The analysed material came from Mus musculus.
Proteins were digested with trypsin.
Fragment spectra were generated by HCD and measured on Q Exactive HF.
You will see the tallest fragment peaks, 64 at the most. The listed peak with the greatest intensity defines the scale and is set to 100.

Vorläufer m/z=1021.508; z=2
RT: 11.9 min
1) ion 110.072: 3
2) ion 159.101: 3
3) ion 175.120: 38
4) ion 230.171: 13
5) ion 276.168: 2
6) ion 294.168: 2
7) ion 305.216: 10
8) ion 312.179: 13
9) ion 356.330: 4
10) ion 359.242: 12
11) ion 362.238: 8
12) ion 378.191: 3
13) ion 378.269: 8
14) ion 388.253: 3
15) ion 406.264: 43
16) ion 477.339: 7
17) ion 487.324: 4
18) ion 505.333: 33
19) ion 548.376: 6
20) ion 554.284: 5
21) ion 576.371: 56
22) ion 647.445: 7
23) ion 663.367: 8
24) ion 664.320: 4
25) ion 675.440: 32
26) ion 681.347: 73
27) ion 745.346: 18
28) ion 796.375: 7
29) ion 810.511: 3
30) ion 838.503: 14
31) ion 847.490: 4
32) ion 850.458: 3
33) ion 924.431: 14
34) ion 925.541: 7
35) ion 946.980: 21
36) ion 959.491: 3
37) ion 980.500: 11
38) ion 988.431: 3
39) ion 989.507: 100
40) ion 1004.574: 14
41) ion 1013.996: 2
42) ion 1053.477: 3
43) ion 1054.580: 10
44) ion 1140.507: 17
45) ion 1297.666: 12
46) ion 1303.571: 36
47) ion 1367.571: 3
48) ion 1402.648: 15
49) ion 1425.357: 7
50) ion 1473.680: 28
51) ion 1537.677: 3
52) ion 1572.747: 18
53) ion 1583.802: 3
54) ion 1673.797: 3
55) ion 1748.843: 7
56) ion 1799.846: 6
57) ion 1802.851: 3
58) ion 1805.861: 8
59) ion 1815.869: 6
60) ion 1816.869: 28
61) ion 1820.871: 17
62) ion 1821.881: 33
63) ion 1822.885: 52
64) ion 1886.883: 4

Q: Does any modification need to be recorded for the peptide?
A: Yes, it bears a TMTpro tag on the N-terminus and oxidation on M13.

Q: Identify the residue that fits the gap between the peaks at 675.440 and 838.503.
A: Gap of 163.063 observed, consistent with residue mass 163.063 for tyrosine (Y).

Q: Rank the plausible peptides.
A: (tmtpro)-TVAVYSEQDTGQM(ox)HR
Confidence: very high, 99%

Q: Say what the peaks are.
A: [(110.072, "imm(H)"), (175.120, "y1"), (294.168, "y2-18"), (305.216, "whole tag"), (312.179, "y2"), (378.269, "a1"), (406.264, "b1"), (477.339, "a2"), (487.324, "b2-18"), (505.333, "b2"), (548.376, "a3"), (576.371, "b3"), (647.445, "a4"), (675.440, "b4"), (681.347, "y6-64"), (745.346, "y6"), (796.375, "y7-64"), (810.511, "a5"), (838.503, "b5"), (924.431, "y8-64"), (925.541, "b6"), (988.431, "y8"), (989.507, "prec-64(2+)"), (1053.477, "y9-64"), (1054.580, "b7"), (1140.507, "y10-64"), (1297.666, "b9"), (1303.571, "y11-64"), (1367.571, "y11"), (1402.648, "y12-64"), (1473.680, "y13-64"), (1537.677, "y13"), (1572.747, "y14-64"), (1583.802, "b12")]

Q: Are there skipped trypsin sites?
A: Missed cleavages: none.

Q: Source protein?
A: Pyruvate carboxylase, mitochondrial (Pc, Q05920), residues 63 to 77; it is shared, with other genes numbering 1.